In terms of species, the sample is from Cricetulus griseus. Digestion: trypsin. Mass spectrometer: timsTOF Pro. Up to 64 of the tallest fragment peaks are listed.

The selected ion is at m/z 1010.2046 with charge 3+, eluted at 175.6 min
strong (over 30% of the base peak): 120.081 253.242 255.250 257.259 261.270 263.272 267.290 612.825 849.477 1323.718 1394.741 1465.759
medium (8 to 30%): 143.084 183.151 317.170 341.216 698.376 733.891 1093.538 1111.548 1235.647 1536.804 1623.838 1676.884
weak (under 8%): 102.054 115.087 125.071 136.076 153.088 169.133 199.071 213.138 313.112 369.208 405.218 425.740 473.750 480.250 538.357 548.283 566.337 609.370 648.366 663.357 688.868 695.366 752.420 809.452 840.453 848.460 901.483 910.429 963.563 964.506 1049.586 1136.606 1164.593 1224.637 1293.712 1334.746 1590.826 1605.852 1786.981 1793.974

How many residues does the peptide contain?
A total of 23 residues.

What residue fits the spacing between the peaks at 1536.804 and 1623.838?
The peaks are 87.034 apart, matching serine (S) with residue mass 87.032.

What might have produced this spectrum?
[TMTpro]-NEFLSSELVAAASAVADSLPWDK[TMTpro] (confidence 0.99)

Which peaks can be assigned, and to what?
849.477  y4
1394.741  b10
1465.759  b11
1323.718  b9
120.081  imm(F)
1111.548  b7
1536.804  b12
1676.884  b14-H2O
1093.538  b7-H2O
1235.647  y8
1623.838  b13
1605.852  b13-H2O
102.054  imm(E)
1793.974  b15
752.420  y3
695.366  b3
1786.981  y15-H2O
566.337  y2
964.506  b6-H2O
1334.746  y9
1224.637  b8
1164.593  y7
1049.586  y6